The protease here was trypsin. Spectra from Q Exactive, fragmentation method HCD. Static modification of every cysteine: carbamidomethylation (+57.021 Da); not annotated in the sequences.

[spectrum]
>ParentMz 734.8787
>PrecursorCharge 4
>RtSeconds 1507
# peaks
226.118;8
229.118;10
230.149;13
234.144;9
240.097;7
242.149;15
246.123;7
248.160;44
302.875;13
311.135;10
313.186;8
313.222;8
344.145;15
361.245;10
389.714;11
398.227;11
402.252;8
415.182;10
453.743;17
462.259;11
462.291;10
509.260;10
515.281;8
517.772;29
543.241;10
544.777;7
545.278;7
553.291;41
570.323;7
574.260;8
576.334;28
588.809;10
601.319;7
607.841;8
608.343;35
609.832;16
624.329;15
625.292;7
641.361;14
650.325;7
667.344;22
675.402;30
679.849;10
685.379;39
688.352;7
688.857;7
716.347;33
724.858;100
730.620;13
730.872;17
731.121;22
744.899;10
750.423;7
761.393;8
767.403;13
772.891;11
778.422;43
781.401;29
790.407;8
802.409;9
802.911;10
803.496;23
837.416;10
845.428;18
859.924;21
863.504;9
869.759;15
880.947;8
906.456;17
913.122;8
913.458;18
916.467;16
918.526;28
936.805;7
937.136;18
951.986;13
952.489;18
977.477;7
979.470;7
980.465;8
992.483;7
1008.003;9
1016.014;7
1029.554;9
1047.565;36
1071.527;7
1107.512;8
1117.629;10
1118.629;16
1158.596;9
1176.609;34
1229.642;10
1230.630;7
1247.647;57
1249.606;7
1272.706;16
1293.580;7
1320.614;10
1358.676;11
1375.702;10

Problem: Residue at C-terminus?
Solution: That is lysine (K).

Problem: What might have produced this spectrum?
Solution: KALQEAHQQALDDLQAEEDKVNTLTK 99%

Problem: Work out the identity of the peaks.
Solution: 229.12 [internal LD] | 230.15 [y2-18] | 242.15 [internal LQ] | 248.16 [y2] | 313.19 [internal ALQ] | 313.22 [b3] | 344.15 [internal LDD] | 361.25 [y3] | 389.71 [b7^2] | 402.25 [y7^2] | 415.18 [internal ALDD] | 453.74 [b8^2] | 462.29 [y4] | 509.26 [b9-17^2] | 515.28 [y9-18^2] | 517.77 [b9^2] | 544.78 [b10-17^2] | 545.28 [b10-17^2 iso1] | 553.29 [b10^2] | 570.32 [b5] | 576.33 [y5] | 588.81 [y10^2] | 601.32 [b11-17^2] | 609.83 [b11^2] | 624.33 [y11^2] | 641.36 [b6] | 667.34 [b12^2] | 675.40 [y6] | 679.85 [y12-17^2] | 688.35 [y12^2] | 688.86 [y12^2 iso1] | 716.35 [b13-17^2] | 724.86 [b13^2] | 730.62 [p-17^4] | 730.87 [p-17^4 iso1] | 731.12 [p-17^4 iso2] | 744.90 [y13^2] | 750.42 [a7] | 761.39 [b7-17] | 772.89 [b14-17^2] | 778.42 [b7] | 781.40 [b14^2] | 802.41 [y14^2] | 802.91 [y14^2 iso1] | 803.50 [y7] | 845.43 [b15^2] | 859.92 [y15^2] | 880.95 [b16^2] | 913.12 [y24^3] | 913.46 [y24^3 iso1] | 916.47 [y16^2] | 918.53 [y8] | 936.81 [y25^3] | 937.14 [y25^3 iso1] | 951.99 [y17^2] | 952.49 [y17^2 iso1] | 1016.01 [y18^2] | 1029.55 [y9-18] | 1047.57 [y9] | 1071.53 [y19-17^2] | 1158.60 [y10-18] | 1176.61 [y10] | 1229.64 [y11-18] | 1230.63 [y11-17] | 1247.65 [y11] | 1358.68 [y12-17] | 1375.70 [y12]

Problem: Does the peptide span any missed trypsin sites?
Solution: The sequence shows 2: after K1 and K20.